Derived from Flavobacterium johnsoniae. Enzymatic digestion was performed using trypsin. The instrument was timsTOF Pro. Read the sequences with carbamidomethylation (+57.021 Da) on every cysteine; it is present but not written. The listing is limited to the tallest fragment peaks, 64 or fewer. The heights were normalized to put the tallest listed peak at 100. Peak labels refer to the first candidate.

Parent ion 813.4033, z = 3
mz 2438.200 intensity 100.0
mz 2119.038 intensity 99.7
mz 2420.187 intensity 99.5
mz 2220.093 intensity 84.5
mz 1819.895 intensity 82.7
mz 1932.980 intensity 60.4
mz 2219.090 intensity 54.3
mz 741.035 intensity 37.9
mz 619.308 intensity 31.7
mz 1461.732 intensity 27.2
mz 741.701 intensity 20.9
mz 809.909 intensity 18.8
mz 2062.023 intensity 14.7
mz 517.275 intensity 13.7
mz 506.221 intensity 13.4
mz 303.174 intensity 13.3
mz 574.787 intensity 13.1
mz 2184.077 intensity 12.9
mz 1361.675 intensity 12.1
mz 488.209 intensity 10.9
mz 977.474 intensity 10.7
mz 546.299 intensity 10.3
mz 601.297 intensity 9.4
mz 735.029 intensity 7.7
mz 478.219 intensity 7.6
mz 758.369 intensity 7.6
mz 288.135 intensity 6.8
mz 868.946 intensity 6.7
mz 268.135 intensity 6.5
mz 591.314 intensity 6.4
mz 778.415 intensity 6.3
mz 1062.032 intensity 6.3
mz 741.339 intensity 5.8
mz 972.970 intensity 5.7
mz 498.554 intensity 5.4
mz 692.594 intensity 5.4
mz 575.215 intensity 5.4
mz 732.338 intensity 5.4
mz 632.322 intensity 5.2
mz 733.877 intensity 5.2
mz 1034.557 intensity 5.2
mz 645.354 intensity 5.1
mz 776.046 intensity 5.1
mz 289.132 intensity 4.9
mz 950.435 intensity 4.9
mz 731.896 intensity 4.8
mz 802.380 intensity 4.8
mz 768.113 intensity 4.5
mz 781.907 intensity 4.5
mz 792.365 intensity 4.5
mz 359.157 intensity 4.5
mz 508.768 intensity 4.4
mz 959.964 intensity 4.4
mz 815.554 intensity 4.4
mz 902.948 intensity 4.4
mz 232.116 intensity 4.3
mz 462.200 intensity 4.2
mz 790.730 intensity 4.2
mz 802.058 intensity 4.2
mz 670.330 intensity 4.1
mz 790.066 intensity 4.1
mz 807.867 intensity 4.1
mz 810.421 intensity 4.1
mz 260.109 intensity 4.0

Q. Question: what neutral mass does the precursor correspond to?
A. 2437.188 Da, i.e. (m/z − 1.00728) × 3.

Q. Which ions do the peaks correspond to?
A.
y2: 303.174
y4: 546.299
y8 2+: 517.275
y9 2+: 574.787
y11: 1361.675
y14 2+: 809.909
y16: 1819.895
y17: 1932.980
y18: 2062.023
y19: 2119.038
y20: 2220.093
b5: 506.221
b6: 619.308
y8-NH3 2+: 508.768
b5-H2O: 488.209
b6-H2O: 601.297
b8-H2O: 802.380
a6: 591.314
prec: 2438.200

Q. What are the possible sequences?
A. {"AFTGEISNGVTVNDPQYVKDQR": 0.99}

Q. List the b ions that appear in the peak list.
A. b5 and b6.